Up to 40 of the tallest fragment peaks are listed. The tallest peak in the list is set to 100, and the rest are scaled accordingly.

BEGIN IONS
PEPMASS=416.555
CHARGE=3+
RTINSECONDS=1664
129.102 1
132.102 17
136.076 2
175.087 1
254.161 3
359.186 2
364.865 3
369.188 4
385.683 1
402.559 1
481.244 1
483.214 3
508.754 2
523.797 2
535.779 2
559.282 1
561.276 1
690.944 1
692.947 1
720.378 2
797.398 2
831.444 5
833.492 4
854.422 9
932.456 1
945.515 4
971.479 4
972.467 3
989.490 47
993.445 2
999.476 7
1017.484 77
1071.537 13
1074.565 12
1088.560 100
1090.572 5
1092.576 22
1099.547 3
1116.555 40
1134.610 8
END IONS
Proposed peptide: RPDNTGRGYVL, 0.99
Modified residues: none; Calculated mass: 1246.6418 Da; Share of listed intensity explained: 73%; Source protein: Alanine--tRNA ligase, cytoplasmic (AARS1, P49588); Position in protein: 314-324
Annotated peaks:
- 1088.560: a10
- 1017.484: b9
- 989.490: a9
- 1116.555: b10
- 132.102: y1
- 854.422: b8
- 999.476: b9-18
- 369.188: b3
- 254.161: b2
- 136.076: imm(Y)
- 797.398: b7

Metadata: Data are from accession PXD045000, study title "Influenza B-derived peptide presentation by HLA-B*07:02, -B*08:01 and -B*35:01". Organism of origin: Homo sapiens. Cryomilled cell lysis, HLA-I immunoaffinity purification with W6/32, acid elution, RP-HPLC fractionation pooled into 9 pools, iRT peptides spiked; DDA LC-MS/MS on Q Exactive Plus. Experimental condition: strain: C1R.B*07:02; material: B-lymphoblastoid cells; genotype: transfected with HLA-B*07:02; treatment: uninfected; extract: HLA class I peptides immunopurified with W6/32 antibody; fraction: pool 4. The peptides were not produced by a protease digestion step.